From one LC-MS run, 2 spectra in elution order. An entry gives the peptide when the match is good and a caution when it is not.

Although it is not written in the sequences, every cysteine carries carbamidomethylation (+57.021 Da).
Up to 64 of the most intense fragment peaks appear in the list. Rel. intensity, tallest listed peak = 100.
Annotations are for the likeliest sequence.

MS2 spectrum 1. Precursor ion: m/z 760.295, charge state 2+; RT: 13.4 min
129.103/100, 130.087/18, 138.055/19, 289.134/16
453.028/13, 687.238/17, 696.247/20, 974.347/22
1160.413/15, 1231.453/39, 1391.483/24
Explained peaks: y1-H2O = 129.103 | y1-NH3 = 130.087 | b2 = 289.134 | y5 = 687.238 | y12++ = 696.247 | y8 = 974.347 | y10 = 1160.413 | y11 = 1231.453 | y12 = 1391.483
Proposed sequence: KCAADESAENCDK with a sodium ion in place of a proton (+21.982 Da); the site is not settled
How sure: low

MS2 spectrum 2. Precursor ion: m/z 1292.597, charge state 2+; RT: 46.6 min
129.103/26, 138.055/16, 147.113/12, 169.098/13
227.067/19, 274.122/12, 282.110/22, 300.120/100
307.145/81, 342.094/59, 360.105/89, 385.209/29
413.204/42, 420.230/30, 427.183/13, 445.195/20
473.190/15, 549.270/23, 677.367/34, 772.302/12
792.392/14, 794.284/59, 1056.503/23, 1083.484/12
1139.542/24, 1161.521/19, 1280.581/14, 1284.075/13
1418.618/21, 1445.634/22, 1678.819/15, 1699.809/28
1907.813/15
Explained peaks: y1-H2O = 129.103 | y1 = 147.113 | internal PA = 169.098 | b2-H2O = 227.067 | internal IC = 274.122 | internal PSD-H2O = 282.110 | internal PSD = 300.120 | y2 = 307.145 | b3-H2O = 342.094 | b3 = 360.105 | internal DLPS = 413.204 | y3 = 420.230 | a4 = 445.195 | b4 = 473.190 | y4 = 549.270 | y5 = 677.367 | b7 = 772.302 | y6 = 792.392 | y19++ = 1056.503 | y9 = 1139.542 | prec-NH3++ = 1284.075 | y12 = 1418.618 | b14 = 1445.634 | y15 = 1699.809 | b18 = 1907.813
Proposed sequence: EDDLPSDLPALAADFAEDKEICK with a sodium ion in place of a proton (+21.982 Da) (unlocalised)
How sure: fairly high

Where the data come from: The origin of the sample is Equus caballus. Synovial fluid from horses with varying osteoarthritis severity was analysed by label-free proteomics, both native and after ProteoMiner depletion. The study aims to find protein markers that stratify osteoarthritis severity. Recorded for this sample: material: synovial fluid; extract: native (no depletion). The proteins had been digested by trypsin. MS instrument: Q Exactive.